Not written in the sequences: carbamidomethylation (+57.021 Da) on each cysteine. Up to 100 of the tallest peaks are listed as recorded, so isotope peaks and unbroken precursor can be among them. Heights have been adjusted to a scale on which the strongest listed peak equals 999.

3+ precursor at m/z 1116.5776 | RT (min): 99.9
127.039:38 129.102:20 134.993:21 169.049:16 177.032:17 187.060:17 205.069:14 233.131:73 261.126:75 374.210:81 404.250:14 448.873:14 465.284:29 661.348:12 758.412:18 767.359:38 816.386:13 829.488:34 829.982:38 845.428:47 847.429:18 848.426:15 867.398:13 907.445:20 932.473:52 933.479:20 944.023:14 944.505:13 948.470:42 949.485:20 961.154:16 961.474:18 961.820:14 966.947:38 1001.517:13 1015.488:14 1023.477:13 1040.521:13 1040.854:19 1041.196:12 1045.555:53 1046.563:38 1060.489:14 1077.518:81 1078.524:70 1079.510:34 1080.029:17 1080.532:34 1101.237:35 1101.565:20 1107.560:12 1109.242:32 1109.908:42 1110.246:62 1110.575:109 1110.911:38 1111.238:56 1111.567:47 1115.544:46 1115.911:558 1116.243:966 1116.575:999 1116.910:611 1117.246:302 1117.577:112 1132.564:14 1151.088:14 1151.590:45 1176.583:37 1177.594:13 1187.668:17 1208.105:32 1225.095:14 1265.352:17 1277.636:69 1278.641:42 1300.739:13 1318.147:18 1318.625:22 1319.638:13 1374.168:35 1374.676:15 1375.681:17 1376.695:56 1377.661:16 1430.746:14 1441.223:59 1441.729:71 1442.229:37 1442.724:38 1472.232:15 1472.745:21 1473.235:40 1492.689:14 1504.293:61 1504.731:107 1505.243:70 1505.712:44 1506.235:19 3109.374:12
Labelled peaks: 1077.518 -> y(9), 1078.524 -> y(9) isotope, 1277.636 -> y(11), 1376.695 -> y(12), 948.470 -> y(8), 1278.641 -> y(11) isotope, 1176.583 -> y(10), 1374.168 -> y(24) 2+, 129.102 -> y(1)-H2O, 847.429 -> y(7), 848.426 -> y(7) isotope, 1374.676 -> y(24) 2+ isotope, 1060.489 -> y(9)-NH3, 404.250 -> y(4), 1177.594 -> y(10) isotope, 661.348 -> y(6)
Peptide: ALRM(+15.99)LLADQGQSWKEEVVTVETWQEGSLK
Posterior probability: 90%
Modified residues: oxidation on M4 | Precursor mass error: +7.2 ppm | Share of listed intensity explained: 8% | Protein: Glutathione S-transferase P (GSTP1, P09211) | Protein's organism: Homo sapiens | Residues whose order the peaks leave open: A1-L5, L6-V17, Q24-E25, G26-K29

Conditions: The sample was obtained from Homo sapiens. Conditions of this sample: strain: HEK293; material: cells; method: affinity purification LC-MS/MS, Q Exactive; treatment: Nematostella GW182 full-length bait. These are HCD spectra.